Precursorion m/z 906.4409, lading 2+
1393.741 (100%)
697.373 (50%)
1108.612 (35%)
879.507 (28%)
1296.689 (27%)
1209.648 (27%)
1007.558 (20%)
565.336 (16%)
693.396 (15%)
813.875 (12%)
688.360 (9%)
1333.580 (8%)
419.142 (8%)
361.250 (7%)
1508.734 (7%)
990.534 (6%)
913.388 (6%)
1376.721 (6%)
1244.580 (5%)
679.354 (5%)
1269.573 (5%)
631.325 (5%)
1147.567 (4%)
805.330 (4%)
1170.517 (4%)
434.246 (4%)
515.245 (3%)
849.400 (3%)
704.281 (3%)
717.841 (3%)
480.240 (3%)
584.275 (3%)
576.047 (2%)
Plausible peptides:
1. SESDPSTTQSVQGFITK | 99%
Precursor error: +4.8 ppm; Matched intensity: 84%; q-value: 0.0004; Observed mass: 1810.867 Da
Peak annotations:
1393.741 (100%) y(13)
697.373 (50%) y(13)(2+)
1108.612 (35%) y(10)
879.507 (28%) y(8)
1296.689 (27%) y(12)
1209.648 (27%) y(11)
1007.558 (20%) y(9)
565.336 (16%) y(5)
693.396 (15%) y(6)
813.875 (12%) ?
688.360 (9%) y(13)-H2O(2+)
1333.580 (8%) ?
419.142 (8%) b(4)
361.250 (7%) y(3)
1508.734 (7%) y(14)
990.534 (6%) y(9)-NH3
913.388 (6%) ?
1376.721 (6%) y(13)-NH3
1244.580 (5%) ?
679.354 (5%) ?
1269.573 (5%) ?
631.325 (5%) ?
1147.567 (4%) ?
805.330 (4%) b(8)
1170.517 (4%) ?
434.246 (4%) ?
515.245 (3%) internal-PSTTQ
849.400 (3%) ?
704.281 (3%) b(7)
717.841 (3%) ?
480.240 (3%) ?
584.275 (3%) ?
576.047 (2%) ?

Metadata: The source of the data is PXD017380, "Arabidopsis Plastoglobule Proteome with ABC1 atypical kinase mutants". Derived from Arabidopsis thaliana. Sample details: strain: Col-0; time: 2.5 weeks growth; medium: soil, 16 hour photoperiod. The proteins were cleaved with trypsin. Mass spectrometer: Q Exactive.